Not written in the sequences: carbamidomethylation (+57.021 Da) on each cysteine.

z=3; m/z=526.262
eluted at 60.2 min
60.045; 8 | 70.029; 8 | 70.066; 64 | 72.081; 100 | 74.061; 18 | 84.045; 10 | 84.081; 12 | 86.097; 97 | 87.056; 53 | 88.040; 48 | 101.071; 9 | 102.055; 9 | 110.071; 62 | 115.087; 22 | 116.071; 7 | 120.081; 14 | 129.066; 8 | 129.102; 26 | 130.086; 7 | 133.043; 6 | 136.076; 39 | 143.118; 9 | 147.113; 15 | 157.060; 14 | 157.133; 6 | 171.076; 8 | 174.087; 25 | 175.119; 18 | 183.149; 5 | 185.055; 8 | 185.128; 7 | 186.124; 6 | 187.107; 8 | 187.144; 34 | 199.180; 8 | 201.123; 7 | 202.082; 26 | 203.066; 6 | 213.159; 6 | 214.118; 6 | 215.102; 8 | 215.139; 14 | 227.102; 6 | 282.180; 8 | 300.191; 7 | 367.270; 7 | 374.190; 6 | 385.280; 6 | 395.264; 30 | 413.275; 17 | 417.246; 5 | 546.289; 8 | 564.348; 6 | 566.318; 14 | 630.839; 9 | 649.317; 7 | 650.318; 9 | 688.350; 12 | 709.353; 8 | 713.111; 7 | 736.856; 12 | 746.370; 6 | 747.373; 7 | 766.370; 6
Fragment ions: 86.097 [imm L/I], 87.056 [a1], 88.040 [imm D], 202.082 [b2], 174.087 [a2], 175.119 [y1], 566.318 [y9^2+], 688.350 [y11^2+], 84.045 [imm E-H2O], 102.055 [imm E], 630.839 [y10^2+], 101.071 [imm Q], 185.055 [b2-NH3], 60.045 [imm S], 417.246 [y3]
First choice: NSDEGM[Oxidation]IRQILER (90%)
Chemical formula: C63H109N21O24S | Matched intensity: 33% | Backbone bonds with an ion: 5 of 12 | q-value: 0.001 | Source protein: Glucose-methanol-choline oxidoreductase (CNAG_05258, J9VS38) | Protein positions: 499-511 | Protein's organism: Cryptococcus neoformans

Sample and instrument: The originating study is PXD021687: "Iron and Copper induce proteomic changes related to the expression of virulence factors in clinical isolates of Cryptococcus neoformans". Sample source (organism): Cryptococcus neoformans VNI. Experimental condition: strain: clinical isolate 2807 (VNI); material: cytoplasmic protein extract of yeast cells; medium: minimal medium. The peptides result from digestion with trypsin. The instrument was Q Exactive HF.